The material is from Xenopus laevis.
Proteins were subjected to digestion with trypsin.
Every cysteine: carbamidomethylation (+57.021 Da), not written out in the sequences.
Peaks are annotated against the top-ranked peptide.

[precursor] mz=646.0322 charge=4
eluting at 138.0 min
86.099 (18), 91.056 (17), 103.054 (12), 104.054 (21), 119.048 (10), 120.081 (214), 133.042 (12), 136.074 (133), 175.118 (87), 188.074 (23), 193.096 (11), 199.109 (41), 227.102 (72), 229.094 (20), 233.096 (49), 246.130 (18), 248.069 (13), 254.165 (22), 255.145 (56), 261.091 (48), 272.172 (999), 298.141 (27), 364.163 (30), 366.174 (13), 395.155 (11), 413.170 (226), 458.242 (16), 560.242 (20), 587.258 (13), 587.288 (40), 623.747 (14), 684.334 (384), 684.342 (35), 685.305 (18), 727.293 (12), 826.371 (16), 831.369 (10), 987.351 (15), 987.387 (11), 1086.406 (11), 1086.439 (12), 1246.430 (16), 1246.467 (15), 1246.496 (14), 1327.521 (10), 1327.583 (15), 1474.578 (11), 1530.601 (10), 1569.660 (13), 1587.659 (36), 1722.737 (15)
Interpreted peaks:
  86.099 imm L/I
  104.054 imm M
  120.081 imm F
  133.042 imm C(cam)
  136.074 imm Y
  175.118 y1
  199.109 internal PE-28
  227.102 internal PE
  229.094 internal GGGG
  233.096 a2
  248.069 internal SC
  254.165 y2-18
  255.145 y2-17
  261.091 b2
  272.172 y2
  298.141 internal PEA
  366.174 internal VEH
  413.170 internal PEAD
  458.242 y4
  587.288 y5
  623.747 b10^2
  684.334 y6
  831.369 y7
  987.351 b8
  1086.439 b9
  1246.467 b10
  1530.601 b14
  1569.660 b15-18
  1587.659 b15
Peptide: MESCNVEHVCIGGGGYFPEADPR - 0.99
Mods: only the fixed ones | Elemental formula: C108H161N31O37S3 | Calculated monoisotopic mass: 2580.0832 Da | Intensity explained: 88% | Bond coverage: 12 of 22 | Measured neutral mass: 2580.100 Da | Order taken from the database: M1-E2, S3-H8, I11-G14, A20-D21